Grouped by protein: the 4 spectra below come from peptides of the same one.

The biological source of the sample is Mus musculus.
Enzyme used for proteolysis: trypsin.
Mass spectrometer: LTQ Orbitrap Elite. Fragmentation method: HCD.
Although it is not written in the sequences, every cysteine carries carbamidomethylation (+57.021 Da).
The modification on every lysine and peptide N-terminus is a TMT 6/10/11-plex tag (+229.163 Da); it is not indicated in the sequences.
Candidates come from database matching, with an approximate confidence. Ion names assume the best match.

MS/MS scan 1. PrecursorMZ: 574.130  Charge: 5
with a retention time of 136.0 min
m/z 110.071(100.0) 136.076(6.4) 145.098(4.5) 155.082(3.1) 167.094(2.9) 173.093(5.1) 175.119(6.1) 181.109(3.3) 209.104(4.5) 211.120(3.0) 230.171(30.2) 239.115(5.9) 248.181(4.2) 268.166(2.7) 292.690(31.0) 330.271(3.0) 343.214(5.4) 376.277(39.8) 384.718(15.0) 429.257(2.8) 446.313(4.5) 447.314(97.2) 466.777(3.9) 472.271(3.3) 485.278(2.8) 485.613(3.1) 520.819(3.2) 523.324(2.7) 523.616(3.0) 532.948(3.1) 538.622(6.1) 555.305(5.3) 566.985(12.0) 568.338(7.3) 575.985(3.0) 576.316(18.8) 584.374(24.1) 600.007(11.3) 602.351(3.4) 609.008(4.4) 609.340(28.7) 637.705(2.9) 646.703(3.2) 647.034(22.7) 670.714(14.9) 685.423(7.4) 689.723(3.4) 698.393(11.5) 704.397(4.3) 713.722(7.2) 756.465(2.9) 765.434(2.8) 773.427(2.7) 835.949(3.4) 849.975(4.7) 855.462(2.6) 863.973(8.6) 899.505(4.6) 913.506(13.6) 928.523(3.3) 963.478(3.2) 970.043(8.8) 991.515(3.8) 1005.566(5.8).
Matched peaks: 376.28 = y1 +K | 447.31 = y2 +A | 584.37 = y3 +H | 292.69 = y3²⁺ | 685.42 = y4 +T | 343.21 = y4²⁺ | 756.47 = y5 +A | 429.26 = y6²⁺ +T | 466.78 = b4²⁺ | 523.32 = b5²⁺ +L | 485.28 = b8³⁺ +HRD | 538.62 = b9³⁺ +C | 863.97 = b10²⁺ +L | 576.32 = b10³⁺ | 913.51 = b11²⁺ +V | 609.34 = b11³⁺ | 970.04 = b12²⁺ +L | 647.03 = b12³⁺ | 1005.57 = b13²⁺ +A | 670.71 = b13³⁺ | 704.40 = b14³⁺ +T | 855.46 = b10-NH3²⁺ | 145.10 = int. AT-CO | 155.08 = int. AT-H2O | 173.09 = int. AT | 181.11 = int. HA-CO | 209.10 = int. HA | 211.12 = int. TH-CO | 239.12 = int. TH | 110.07 = Imm-H | 230.17 = intact tag | 485.61 = b8³⁺ isotope
ID: SKEELHRDCLVLATATHAK 99%

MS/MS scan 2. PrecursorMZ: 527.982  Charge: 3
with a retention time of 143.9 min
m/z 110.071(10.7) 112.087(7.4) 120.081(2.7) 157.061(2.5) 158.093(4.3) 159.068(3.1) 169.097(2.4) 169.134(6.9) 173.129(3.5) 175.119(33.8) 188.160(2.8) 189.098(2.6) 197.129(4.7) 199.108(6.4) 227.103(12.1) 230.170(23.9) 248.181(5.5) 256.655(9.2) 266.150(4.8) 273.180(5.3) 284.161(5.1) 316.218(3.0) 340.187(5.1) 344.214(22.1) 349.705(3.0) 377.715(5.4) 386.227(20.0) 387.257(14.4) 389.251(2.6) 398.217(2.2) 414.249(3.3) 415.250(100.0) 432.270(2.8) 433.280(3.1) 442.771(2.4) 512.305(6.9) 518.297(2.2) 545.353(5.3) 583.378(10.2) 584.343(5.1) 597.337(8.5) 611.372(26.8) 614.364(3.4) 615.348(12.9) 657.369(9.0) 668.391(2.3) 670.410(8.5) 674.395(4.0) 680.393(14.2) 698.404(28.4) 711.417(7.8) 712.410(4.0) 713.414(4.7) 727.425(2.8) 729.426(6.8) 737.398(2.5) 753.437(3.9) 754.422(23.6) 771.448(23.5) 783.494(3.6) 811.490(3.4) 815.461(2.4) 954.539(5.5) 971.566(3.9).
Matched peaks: 175.12 = y1 +R | 432.27 = y3 +TR | 545.35 = y4 +L | 273.18 = y4²⁺ | 674.40 = y5 +E | 771.45 = y6 +P | 386.23 = y6²⁺ | 442.77 = y7²⁺ +L | 971.57 = y8 +S | 584.34 = y10²⁺ +PV | 344.21 = b1 +N | 415.25 = b2 +A | 512.31 = b3 +P | 611.37 = b4 +V | 698.40 = b5 +S | 811.49 = b6 +L | 158.09 = y1-NH3 | 657.37 = y5-NH3 | 753.44 = y6-H2O | 754.42 = y6-NH3 | 377.72 = y6-NH3²⁺ | 954.54 = y8-NH3 | 680.39 = b5-H2O | 316.22 = a1 | 387.26 = a2 | 583.38 = a4 | 670.41 = a5 | 783.49 = a6 | 169.10 = int. AP | 169.13 = int. PV-CO | 197.13 = int. PV | 199.11 = int. PE-CO | 227.10 = int. PE | 266.15 = int. PVS-H2O | 284.16 = int. PVS | 340.19 = int. LPE | 597.34 = int. PELTR | 112.09 = Imm-R-NH3 | 230.17 = intact tag
ID: NAPVSLPELTRR 99%

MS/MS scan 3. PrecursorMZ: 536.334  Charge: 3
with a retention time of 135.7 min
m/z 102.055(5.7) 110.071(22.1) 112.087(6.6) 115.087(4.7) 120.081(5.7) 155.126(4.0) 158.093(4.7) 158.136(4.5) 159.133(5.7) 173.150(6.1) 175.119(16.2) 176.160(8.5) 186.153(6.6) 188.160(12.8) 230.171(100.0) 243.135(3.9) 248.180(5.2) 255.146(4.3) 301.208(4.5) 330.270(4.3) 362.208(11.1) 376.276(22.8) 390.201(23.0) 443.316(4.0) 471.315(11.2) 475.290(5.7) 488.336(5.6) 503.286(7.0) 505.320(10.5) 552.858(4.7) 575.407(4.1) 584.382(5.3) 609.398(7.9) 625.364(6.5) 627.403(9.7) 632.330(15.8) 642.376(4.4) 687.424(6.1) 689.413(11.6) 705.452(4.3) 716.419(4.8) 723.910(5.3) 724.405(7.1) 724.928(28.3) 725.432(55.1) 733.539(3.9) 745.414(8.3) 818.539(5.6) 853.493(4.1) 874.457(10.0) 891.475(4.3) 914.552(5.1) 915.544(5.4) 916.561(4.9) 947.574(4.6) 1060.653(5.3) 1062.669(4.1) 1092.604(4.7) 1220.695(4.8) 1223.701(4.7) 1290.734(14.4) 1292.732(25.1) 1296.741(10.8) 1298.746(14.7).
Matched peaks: 376.28 = y1 +K | 733.54 = y2 +K | 488.34 = y4²⁺ +LE | 552.86 = y5²⁺ +E | 609.40 = y6²⁺ +I | 390.20 = b1 +C | 503.29 = b2 +I | 632.33 = b3 +E | 745.41 = b4 +L | 874.46 = b5 +E | 362.21 = a1 | 475.29 = a2 | 102.06 = Imm-E | 230.17 = intact tag
ID: CIELEKK 99%

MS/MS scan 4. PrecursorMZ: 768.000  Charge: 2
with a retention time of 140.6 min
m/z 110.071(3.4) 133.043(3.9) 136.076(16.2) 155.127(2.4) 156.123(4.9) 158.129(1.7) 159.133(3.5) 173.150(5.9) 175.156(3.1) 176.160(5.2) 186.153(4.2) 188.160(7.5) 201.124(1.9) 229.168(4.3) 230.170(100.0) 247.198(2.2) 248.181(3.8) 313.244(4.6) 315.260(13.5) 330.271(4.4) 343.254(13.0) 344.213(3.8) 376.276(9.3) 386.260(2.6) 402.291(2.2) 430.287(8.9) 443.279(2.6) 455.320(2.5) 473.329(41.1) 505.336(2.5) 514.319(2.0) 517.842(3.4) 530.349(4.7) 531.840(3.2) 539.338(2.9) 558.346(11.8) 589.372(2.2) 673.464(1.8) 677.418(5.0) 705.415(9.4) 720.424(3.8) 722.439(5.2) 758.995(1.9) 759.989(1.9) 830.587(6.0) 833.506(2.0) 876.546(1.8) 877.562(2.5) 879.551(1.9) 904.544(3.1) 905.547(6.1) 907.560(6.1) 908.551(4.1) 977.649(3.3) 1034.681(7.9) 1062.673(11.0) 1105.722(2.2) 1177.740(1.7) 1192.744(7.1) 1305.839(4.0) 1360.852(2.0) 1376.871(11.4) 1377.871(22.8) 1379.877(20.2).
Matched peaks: 376.28 = y1 +K | 473.33 = y2 +P | 830.59 = y3 +K | 977.65 = y4 +F | 1105.72 = y5 +Q | 1192.74 = y6 +S | 343.25 = b1 +L | 430.29 = b2 +S | 558.35 = b3 +Q | 705.42 = b4 +F | 1062.67 = b5 +K | 531.84 = b5²⁺ | 455.32 = y2-H2O | 315.26 = a1 | 402.29 = a2 | 530.35 = a3 | 677.42 = a4 | 1034.68 = a5 | 759.00 = precursor-H2O²⁺ | 720.42 = int. SQFK | 230.17 = intact tag
ID: LSQFKPK 99%

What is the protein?
Gem-associated protein 5 (Gemin5, Q8BX17).